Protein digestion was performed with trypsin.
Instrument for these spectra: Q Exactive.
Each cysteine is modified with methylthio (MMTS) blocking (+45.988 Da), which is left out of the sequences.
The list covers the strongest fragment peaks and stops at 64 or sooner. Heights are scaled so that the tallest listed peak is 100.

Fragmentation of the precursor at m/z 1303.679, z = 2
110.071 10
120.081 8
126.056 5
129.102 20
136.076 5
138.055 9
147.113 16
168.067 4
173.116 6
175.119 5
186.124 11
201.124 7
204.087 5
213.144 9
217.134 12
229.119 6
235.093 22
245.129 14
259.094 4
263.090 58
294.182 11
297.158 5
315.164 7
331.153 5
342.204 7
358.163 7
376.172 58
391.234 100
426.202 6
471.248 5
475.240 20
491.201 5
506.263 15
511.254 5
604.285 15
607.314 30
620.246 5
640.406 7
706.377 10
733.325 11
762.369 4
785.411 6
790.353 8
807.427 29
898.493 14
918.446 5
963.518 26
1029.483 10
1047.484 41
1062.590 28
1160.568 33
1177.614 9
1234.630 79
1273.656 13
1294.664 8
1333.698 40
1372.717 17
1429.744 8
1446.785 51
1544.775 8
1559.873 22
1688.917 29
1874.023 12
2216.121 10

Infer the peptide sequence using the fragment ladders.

Precursor m/z 1303.679, charge 2+, neutral mass 2605.343 Da.

y ions: C-terminus first, starting mass water plus a proton (19.018):
y1 147.113: +128.095 = K
y2 294.182: +147.069 = F
y3 391.234: +97.052 = P
y4 506.263: +115.029 = D
y5 607.314: +101.051 = T
y6 706.377: +99.063 = V
y7 807.427: +101.050 = T
y 963.518: +156.091 = maybe R, or G + V; order not shown
y 1062.590: +99.072 = V
y 1177.614: +115.024 = D
y 1234.630: +57.016 = G
y 1333.698: +99.068 = V
y 1446.785: +113.087 = L/I
y 1559.873: +113.088 = L/I
y 1688.917: +129.044 = E
y 1874.023: +185.106 = maybe G + K; order not shown
Subtract the last y ion from the whole peptide (MH+): 732.33 = residues not identified by this step

b-ion ladder, read starting at the N-terminus, from a single proton (1.007):
b2 263.090: +262.083 = maybe C(+45.99) + L/I, or D + F, or M + M; order not shown
b3 376.172: +113.082 = L/I
b4 475.240: +99.068 = V
b5 604.285: +129.045 = E
b6 733.325: +129.040 = E
b7 790.353: +57.028 = G
b8 918.446: +128.093 = K
b9 1047.484: +129.038 = E
b10 1160.568: +113.084 = L/I
b11 1273.656: +113.088 = L/I
b12 1372.717: +99.061 = V
b13 1429.744: +57.027 = G
b14 1544.775: +115.031 = D
b 2216.121: +671.346 = residues not identified by this step
Between the last b ion and the whole peptide (MH+ - H2O): 372.22 = residues not identified by this step

That gives [262.083 Da]LVEEGKELLVGDV[156.091 Da]TVTDPFK; these steps do not settle the rest. Mass does not tell L from I, so L stands for either.

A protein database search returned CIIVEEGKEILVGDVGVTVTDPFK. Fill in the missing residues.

262.083 Da is C(+45.99)I, whose residues add up to 262.081.
156.091 Da is GV, whose residues add up to 156.090.
The peptide's calculated mass is 2605.338 Da.

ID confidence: 99%
Fragment annotation: 391.23 [y3] | 1234.63 [y12] | 263.09 [b2] | 376.17 [b3] | 1446.79 [y14] | 1047.48 [b9] | 1333.70 [y13] | 1160.57 [b10] | 607.31 [y5] | 1688.92 [y16] | 807.43 [y7] | 1062.59 [y10] | 963.52 [y9] | 235.09 [a2] | 1559.87 [y15] | 129.10 [y1-H2O] | 475.24 [b4] | 1372.72 [b12] | 147.11 [y1] | 604.29 [b5] | 506.26 [y4] | 245.13 [int. PF] | 1273.66 [b11] | 1874.02 [y18] | 217.13 [int. PF-CO] | 733.33 [b6] | 186.12 [int. GK] | 294.18 [y2] | 706.38 [y6] | 1029.48 [b9-H2O] | 2216.12 [b21] | 1177.61 [y11] | 790.35 [b7] | 1544.78 [b14] | 1294.66 [precursor-H2O++] | 120.08 [immonium F] | 1429.74 [b13] | 342.20 [int. IVE] | 201.12 [int. VT] | 358.16 [b3-H2O] | 315.16 [int. EGK] | 229.12 [int. VE] | 918.45 [b8] | 297.16 [int. EGK-H2O] | 471.25 [int. IVEE] | 259.09 [int. EE]